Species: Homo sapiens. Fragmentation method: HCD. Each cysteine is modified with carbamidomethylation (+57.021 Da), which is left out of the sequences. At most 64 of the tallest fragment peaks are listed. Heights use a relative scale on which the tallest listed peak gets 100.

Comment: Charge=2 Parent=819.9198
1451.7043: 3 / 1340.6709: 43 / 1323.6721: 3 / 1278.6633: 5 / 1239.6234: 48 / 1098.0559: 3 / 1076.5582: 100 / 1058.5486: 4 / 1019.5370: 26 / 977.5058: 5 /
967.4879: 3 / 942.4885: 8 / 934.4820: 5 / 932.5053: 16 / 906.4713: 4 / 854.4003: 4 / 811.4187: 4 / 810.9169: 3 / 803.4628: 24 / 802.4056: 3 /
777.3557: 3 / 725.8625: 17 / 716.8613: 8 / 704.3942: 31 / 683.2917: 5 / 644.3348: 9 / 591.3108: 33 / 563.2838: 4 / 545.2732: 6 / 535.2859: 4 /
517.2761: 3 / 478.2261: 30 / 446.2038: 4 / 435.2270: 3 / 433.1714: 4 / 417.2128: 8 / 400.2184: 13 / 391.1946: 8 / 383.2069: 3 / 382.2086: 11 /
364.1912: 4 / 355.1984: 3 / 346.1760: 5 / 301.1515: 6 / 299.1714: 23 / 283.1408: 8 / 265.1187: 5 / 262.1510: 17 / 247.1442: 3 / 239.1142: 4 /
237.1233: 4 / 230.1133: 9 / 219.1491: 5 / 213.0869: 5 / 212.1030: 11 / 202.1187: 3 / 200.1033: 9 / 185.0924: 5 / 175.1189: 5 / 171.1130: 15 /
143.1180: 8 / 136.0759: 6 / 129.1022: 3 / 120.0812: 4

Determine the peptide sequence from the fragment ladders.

With a charge of 2+, the precursor at m/z 819.9198 amounts to 1637.825 Da as a neutral molecule.

y-ion series, C-terminus onward, starting at 19.018 (water plus a proton):
y1 175.1189: +156.1011 = R
y2 262.1510: +87.0321 = S
y3 391.1946: +129.0436 = E
y4 478.2261: +87.0315 = S
y5 591.3108: +113.0847 = L/I
y6 704.3942: +113.0834 = L/I
y7 803.4628: +99.0686 = V
y8 932.5053: +129.0425 = E
y9 1019.5370: +87.0317 = S
y10 1076.5582: +57.0212 = G
y11 1239.6234: +163.0652 = Y
y12 1340.6709: +101.0475 = T
Last y ion to whole peptide (MH+): 298.16 = an unread stretch

Take a proton (1.007) as the start and read the b series from the N-terminus:
b2 171.1130: +170.1057 = a gap that fits A + V, or G + L/I (order open)
b3 299.1714: +128.0584 = Q
b4 400.2184: +101.0470 = T
b5 563.2838: +163.0654 = Y

These steps get as far as [170.1057 Da]QTYGSEVLLSESR, leaving the gaps open. Mass does not tell L from I, so L stands for either.

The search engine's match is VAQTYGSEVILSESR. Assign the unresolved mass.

170.1057: VA, 170.106 by calculation
The peptide's calculated mass is 1637.826 Da.

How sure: near certain, 99%
Interpreted peaks: imm(Y) at 136.08, a2 at 143.12, b2 at 171.11, y1 at 175.12, int AQ at 200.10, int QT-28 at 202.12, int QT-18 at 212.10, int QT at 230.11, int TY-28 at 237.12, y2 at 262.15, int TY at 265.12, int AQT-18 at 283.14, b3 at 299.17, int AQT at 301.15, b4-18 at 382.21, y3 at 391.19, b4 at 400.22, y4 at 478.23, a5 at 535.29, b5-18 at 545.27, b5 at 563.28, y5 at 591.31, y6 at 704.39, y13-18^2+ at 725.86, y7 at 803.46, precursor-18^2+ at 810.92, precursor-18^2+ M+1 at 811.42, y8 at 932.51, y9 at 1019.54, y10-18 at 1058.55, y10 at 1076.56, y11 at 1239.62, y12 at 1340.67, y13-17 at 1451.70